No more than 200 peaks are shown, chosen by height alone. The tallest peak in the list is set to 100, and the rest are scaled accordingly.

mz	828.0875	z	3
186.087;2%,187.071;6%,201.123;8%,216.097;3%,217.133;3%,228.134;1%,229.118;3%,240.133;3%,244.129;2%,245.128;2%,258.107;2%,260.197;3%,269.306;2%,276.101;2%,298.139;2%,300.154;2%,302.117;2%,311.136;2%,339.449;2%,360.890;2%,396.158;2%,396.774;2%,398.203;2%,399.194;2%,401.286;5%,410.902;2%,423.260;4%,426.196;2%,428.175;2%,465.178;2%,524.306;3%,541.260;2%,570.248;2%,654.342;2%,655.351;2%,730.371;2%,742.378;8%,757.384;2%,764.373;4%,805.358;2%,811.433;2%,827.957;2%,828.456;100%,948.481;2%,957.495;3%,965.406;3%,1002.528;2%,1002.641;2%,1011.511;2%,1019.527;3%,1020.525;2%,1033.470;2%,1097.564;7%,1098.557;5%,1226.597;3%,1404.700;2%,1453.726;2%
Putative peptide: ADLSGASLDKANLEGANLSMTYLK
Posterior probability: 90%
Modifications: none | Chemical formula: C106H176N28O38S | Monoisotopic mass: 2481.2421 Da | Error: -0.6 ppm | Explained intensity: 23% | Bonds covered: 10 of 23 | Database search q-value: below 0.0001 | Residues whose order the peaks leave open: A1-D2, S4-A11, N12-L13, G15-L18, L23-K24
Assigned peaks: {"187.071": "b_2", "216.097": "SGA internal", "258.107": "EGA internal", "260.197": "y_2", "300.154": "b_3", "396.158": "MTY internal", "423.260": "y_3", "426.196": "b_5-18", "524.306": "y_4", "655.351": "y_5", "742.378": "y_6", "1011.511": "b_11-18", "1097.564": "y_10", "1098.557": "y_10+i", "1226.597": "y_11", "1453.726": "y_13"}

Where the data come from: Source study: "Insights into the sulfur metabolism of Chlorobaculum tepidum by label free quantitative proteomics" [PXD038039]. This one is from Chlorobaculum tepidum TLS. Experimental condition: material: whole cell lysate; time: 40 hours post incubation. Digestion protease: trypsin. The fragments were produced by HCD.